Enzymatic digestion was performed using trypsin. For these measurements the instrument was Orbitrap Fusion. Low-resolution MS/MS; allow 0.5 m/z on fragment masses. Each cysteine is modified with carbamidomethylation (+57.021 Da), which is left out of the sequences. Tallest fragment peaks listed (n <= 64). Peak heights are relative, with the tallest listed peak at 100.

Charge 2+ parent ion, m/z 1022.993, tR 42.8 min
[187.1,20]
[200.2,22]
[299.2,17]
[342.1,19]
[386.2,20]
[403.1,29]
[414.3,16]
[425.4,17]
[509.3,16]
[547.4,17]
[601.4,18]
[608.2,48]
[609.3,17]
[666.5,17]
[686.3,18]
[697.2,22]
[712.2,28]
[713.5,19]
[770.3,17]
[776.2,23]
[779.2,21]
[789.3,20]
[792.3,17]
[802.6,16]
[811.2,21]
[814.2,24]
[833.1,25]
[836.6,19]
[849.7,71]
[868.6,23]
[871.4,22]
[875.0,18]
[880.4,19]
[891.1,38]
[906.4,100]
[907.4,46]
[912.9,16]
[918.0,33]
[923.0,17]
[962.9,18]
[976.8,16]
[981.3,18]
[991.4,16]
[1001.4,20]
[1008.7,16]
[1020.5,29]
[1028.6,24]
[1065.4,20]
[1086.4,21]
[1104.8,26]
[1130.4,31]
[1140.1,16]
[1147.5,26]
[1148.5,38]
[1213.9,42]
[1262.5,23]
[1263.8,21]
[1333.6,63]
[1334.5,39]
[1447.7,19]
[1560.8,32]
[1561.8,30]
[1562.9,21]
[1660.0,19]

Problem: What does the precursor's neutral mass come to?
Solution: 2043.971 Da, found by subtracting 1.00728 from the m/z and multiplying the difference by 2.

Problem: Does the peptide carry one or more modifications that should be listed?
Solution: No modifications to list.

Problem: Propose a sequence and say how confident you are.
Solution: SVAQVNIADQIGESDDVER (prob. 0.99)

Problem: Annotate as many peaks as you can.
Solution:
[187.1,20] [b2]
[200.2,22] [n/a]
[299.2,17] [n/a]
[342.1,19] [n/a]
[386.2,20] [b4]
[403.1,29] [n/a]
[414.3,16] [n/a]
[425.4,17] [n/a]
[509.3,16] [n/a]
[547.4,17] [n/a]
[601.4,18] [n/a]
[608.2,48] [n/a]
[609.3,17] [n/a]
[666.5,17] [n/a]
[686.3,18] [n/a]
[697.2,22] [n/a]
[712.2,28] [n/a]
[713.5,19] [n/a]
[770.3,17] [n/a]
[776.2,23] [n/a]
[779.2,21] [n/a]
[789.3,20] [n/a]
[792.3,17] [n/a]
[802.6,16] [n/a]
[811.2,21] [n/a]
[814.2,24] [n/a]
[833.1,25] [n/a]
[836.6,19] [n/a]
[849.7,71] [n/a]
[868.6,23] [n/a]
[871.4,22] [n/a]
[875.0,18] [n/a]
[880.4,19] [b9-H2O]
[891.1,38] [n/a]
[906.4,100] [y8]
[907.4,46] [y8 M+1]
[912.9,16] [n/a]
[918.0,33] [n/a]
[923.0,17] [n/a]
[962.9,18] [n/a]
[976.8,16] [n/a]
[981.3,18] [n/a]
[991.4,16] [n/a]
[1001.4,20] [n/a]
[1008.7,16] [n/a]
[1020.5,29] [n/a]
[1028.6,24] [n/a]
[1065.4,20] [n/a]
[1086.4,21] [n/a]
[1104.8,26] [n/a]
[1130.4,31] [n/a]
[1140.1,16] [n/a]
[1147.5,26] [y10]
[1148.5,38] [n/a]
[1213.9,42] [n/a]
[1262.5,23] [y11]
[1263.8,21] [n/a]
[1333.6,63] [y12]
[1334.5,39] [y12 M+1]
[1447.7,19] [n/a]
[1560.8,32] [y14]
[1561.8,30] [y14 M+1]
[1562.9,21] [n/a]
[1660.0,19] [n/a]

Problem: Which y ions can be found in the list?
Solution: y8, y10, y11, y12 and y14.

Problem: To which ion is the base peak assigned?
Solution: At m/z 906.4 the ion is y8, which denotes the last 8 residues (GESDDVER), charge 1+.